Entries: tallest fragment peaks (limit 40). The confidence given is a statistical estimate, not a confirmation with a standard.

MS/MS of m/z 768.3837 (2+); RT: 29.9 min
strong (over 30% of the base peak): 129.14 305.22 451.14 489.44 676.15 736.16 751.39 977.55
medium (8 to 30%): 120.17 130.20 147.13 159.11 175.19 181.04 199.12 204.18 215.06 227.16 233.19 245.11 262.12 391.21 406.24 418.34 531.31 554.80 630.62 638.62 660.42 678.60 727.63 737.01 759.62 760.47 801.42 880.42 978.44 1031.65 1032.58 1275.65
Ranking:
  NM[Oxidation]EIN[Deamidated]KEELLGTK (90%)
Calculated mass: 1534.7549 Da | Precursor mass error: -1.3 ppm | Share of listed intensity explained: 24% | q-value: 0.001 | Source protein: Small ribosomal subunit protein mS35 (MRPS35, P82673) | Position in protein: 275-287 | Species: Homo sapiens | Order taken from the database: N1-M2, N5-E7, G11-T12
Fragment assignments: y1-H2O at 129.14; y1 at 147.13; b2-NH3 at 245.11; b2 at 262.12; y3 at 305.22; b3 at 391.21; y4 at 418.34; y5 at 531.31; y6 at 660.42; parent-H2O 2+ at 759.62; y9 at 1032.58

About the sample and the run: The sample is from Homo sapiens. Experimental condition: strain: HEK293T; material: cells; extract: GFP-Trap immunoprecipitation. Proteolysis: trypsin. Instrument: Orbitrap Fusion; fragmentation: HCD. Fragment m/z values are accurate only to about 0.5.